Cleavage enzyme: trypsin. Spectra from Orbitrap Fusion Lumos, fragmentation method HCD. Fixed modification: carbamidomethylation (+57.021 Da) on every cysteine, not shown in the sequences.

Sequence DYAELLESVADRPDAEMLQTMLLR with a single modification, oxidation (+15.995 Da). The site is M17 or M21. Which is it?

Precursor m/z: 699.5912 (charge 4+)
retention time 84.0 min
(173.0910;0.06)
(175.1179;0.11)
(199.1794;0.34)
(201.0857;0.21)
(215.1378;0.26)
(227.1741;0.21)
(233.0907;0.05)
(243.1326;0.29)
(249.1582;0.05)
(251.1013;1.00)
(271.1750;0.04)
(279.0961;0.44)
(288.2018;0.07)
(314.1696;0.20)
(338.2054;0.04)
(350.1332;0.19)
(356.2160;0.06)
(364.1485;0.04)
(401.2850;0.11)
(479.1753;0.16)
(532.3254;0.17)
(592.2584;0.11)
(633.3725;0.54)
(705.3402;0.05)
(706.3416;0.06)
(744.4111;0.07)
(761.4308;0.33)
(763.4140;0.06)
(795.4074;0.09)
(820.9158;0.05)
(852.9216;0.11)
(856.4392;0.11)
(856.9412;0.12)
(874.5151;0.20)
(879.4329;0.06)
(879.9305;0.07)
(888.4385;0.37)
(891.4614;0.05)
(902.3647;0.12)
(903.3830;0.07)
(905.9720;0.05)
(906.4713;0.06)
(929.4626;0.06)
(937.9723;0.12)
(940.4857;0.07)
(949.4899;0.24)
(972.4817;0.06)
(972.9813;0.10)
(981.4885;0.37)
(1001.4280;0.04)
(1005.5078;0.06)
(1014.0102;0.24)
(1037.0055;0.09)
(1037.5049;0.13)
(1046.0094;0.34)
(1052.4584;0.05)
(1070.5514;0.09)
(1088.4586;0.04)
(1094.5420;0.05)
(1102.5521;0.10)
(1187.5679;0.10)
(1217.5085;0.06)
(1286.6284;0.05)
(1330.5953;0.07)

On the basis of y5 at 633.3725, y6 at 761.4308 and y7 at 874.5151, the site that fits is M17, not M21. The peptide is DYAELLESVADRPDAEM(ox)LQTMLLR, with the modification on M17.

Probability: 0.99
What each peak is: 175.1179 (y1), 288.2018 (y2), 401.2850 (y3), 532.3254 (y4), 633.3725 (y5), 761.4308 (y6), 874.5151 (y7), 795.4074 (y13++), 852.9216 (y14++), 888.4385 (y15++), 937.9723 (y16++), 981.4885 (y17++), 1046.0094 (y18++), 1102.5521 (y19++), 279.0961 (b2), 350.1332 (b3), 479.1753 (b4), 592.2584 (b5), 705.3402 (b6), 271.1750 (y2-NH3), 744.4111 (y6-NH3), 820.9158 (y14-CH4SO++), 856.4392 (y15-CH4SO++), 879.4329 (y15-H2O++), 879.9305 (y15-NH3++), 905.9720 (y16-CH4SO++), 929.4626 (y16-NH3++), 949.4899 (y17-CH4SO++), 972.4817 (y17-H2O++), 972.9813 (y17-NH3++), 1014.0102 (y18-CH4SO++), 1037.0055 (y18-H2O++), 1037.5049 (y18-NH3++), 1070.5514 (y19-CH4SO++), 251.1013 (a2), 173.0910 (internal AE-CO), 199.1794 (internal LL-CO), 201.0857 (internal AE), 215.1378 (internal EL-CO), 227.1741 (internal LL), 243.1326 (internal EL), 314.1696 (internal AEL), 338.2054 (internal ELL-H2O), 356.2160 (internal ELL), 364.1485 (internal YAE), 856.9412 (y15-CH4SO++ isotope), 906.4713 (y16-CH4SO++ isotope)